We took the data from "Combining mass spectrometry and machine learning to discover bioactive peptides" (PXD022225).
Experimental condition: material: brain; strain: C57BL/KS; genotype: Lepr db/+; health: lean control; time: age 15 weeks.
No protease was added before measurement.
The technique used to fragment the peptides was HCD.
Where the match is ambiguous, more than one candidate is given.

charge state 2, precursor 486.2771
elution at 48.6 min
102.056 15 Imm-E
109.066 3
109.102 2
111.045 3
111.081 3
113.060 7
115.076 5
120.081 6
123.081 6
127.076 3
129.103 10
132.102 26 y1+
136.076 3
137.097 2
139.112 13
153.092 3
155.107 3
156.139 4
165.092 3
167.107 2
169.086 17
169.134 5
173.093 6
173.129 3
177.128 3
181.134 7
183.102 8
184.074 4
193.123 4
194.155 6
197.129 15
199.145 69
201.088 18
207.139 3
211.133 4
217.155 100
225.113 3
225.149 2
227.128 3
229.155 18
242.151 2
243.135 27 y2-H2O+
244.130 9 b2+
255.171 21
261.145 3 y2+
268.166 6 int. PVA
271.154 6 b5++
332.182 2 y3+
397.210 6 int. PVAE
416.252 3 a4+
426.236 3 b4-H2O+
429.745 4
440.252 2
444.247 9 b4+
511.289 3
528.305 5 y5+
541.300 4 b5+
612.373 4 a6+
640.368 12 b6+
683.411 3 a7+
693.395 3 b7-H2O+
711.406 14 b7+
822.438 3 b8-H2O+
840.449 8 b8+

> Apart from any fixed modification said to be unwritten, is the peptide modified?
No.

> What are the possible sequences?
KDSIPVAEL
Certainty: very strong

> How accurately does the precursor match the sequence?
Calculated m/z 486.2740 implies an error of +6.3 ppm.

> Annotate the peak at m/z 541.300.
You are looking at b5+ at m/z 541.300, which corresponds to the first 5 residues (KDSIP), charge 1+.

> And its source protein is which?
Proteasome maturation protein (Pomp, Q9CQT5), residues 11 to 19.

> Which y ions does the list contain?
y1, y2, y3 and y5.